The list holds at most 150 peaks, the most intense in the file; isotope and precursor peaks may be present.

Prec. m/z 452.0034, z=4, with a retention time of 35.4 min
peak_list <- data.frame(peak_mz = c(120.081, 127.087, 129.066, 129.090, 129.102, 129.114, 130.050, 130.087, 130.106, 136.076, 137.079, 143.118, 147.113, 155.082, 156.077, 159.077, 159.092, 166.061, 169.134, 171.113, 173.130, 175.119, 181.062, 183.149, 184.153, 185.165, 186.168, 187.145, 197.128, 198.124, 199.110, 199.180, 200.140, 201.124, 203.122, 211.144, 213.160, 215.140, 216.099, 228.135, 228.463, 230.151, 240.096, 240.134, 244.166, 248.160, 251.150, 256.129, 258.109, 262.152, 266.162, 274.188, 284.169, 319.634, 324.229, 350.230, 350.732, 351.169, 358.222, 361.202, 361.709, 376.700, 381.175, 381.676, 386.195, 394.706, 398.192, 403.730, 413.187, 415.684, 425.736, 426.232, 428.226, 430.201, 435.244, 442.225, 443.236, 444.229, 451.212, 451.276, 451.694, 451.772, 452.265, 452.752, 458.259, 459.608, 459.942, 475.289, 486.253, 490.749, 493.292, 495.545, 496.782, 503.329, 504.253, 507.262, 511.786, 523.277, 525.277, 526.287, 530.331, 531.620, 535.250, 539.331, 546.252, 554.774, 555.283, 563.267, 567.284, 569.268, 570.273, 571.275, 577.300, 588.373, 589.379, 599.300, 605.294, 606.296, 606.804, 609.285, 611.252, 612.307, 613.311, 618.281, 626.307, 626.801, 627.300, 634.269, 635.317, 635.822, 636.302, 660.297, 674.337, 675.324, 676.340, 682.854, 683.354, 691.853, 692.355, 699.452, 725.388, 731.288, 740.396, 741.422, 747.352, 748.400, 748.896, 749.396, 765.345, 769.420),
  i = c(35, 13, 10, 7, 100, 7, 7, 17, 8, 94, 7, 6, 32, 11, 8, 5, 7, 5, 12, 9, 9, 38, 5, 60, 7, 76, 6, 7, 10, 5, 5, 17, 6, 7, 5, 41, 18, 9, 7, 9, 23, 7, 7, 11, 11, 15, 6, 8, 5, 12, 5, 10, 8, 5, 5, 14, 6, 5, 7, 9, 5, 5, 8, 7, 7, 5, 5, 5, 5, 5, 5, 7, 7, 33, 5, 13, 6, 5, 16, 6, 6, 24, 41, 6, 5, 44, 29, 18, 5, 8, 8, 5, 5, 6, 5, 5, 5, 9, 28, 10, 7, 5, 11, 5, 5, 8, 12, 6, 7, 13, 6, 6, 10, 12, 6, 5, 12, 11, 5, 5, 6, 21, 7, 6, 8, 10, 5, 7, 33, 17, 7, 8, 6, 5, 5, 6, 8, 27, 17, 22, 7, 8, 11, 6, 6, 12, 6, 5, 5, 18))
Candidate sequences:
1. VLPLIGSQEQKSPGSHK (prob. 99%)
Error: +0.1 ppm | Explained intensity: 29% | Backbone bonds with an ion: 10 of 16 | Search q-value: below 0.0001 | Protein: Isoform 3 of Kinesin-like protein KIF1B (KIF1B, O60333-3) | Organism: Homo sapiens
Fragment ions: y1 = 147.113; y2 = 284.169; y4 = 428.226; y5 = 525.277; y6 = 612.307; y7 = 740.396; y12++ = 635.317; y13++ = 691.853; y14++ = 748.400; y15+++ = 531.620; b2 = 213.160; y1-H2O = 129.102; y1-NH3 = 130.087; y2-H2O = 266.162; y5-H2O = 507.262; y8-H2O++ = 425.736; y9-NH3++ = 490.749; y10-NH3++ = 554.774; y12-H2O++ = 626.307; y12-NH3++ = 626.801; y13-H2O++ = 682.854; y13-NH3++ = 683.354; a2 = 185.165; int. LPL = 324.229; a2 isotope = 186.168; y6 isotope = 613.311; y12-NH3++ isotope = 627.300; y12++ isotope = 635.822; y13++ isotope = 692.355; y14++ isotope = 748.896; y14++ 2nd isotope = 749.396

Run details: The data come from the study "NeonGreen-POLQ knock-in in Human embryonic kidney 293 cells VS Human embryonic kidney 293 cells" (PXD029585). The sample originates from Homo sapiens. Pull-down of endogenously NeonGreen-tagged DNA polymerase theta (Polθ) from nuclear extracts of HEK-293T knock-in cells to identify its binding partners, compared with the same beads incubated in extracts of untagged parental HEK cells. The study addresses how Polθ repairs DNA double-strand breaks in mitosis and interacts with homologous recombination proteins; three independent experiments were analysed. Experimental condition: strain: HEK-293T; material: nuclear extract; extract: mNeonGreen-Trap immunoprecipitation. Peptides were generated by digestion with trypsin. Fragmentation was carried out by HCD, with Orbitrap Exploris 480 as the instrument.